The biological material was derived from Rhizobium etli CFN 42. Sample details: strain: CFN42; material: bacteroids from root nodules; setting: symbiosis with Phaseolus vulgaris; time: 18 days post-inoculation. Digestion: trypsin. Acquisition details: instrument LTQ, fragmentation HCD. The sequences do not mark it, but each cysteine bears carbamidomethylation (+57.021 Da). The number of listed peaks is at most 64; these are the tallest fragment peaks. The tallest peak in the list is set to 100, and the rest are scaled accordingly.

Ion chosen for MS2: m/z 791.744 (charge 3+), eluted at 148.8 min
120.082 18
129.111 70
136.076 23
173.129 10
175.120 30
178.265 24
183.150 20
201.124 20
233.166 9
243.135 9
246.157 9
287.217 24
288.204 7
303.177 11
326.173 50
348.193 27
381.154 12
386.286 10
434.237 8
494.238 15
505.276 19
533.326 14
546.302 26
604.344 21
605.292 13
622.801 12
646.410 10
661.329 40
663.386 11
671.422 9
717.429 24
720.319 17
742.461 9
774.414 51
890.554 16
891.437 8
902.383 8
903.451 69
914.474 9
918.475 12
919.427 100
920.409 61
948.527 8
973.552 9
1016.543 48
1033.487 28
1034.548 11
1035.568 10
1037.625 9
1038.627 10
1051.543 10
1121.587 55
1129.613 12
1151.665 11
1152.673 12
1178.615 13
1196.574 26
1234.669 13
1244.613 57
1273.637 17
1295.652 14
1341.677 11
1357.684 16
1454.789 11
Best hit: YRLDNEQPIDILEIDNSAVR
ID confidence: fairly confident
Competing matches: n/a
Mods: none
Molecular formula: C102H165N29O36
Calculated monoisotopic mass: 2372.1972 Da
Bonds covered: 8 of 19
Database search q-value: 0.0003
Protein: Methylmalonyl-CoA mutase (bhbA, Q2K286)
Location: 458-477
Organism: Rhizobium etli
Fragment ions:
136.08 → immonium Y
175.12 → y1
326.17 → internal-PID
546.30 → y5
622.80 → b10^2+
661.33 → y6
774.41 → y7
891.44 → a7
903.45 → y8
914.47 → b15^2+
919.43 → b7
1016.54 → y9
1129.61 → y10
1244.61 → b10
1357.68 → b11
1454.79 → y13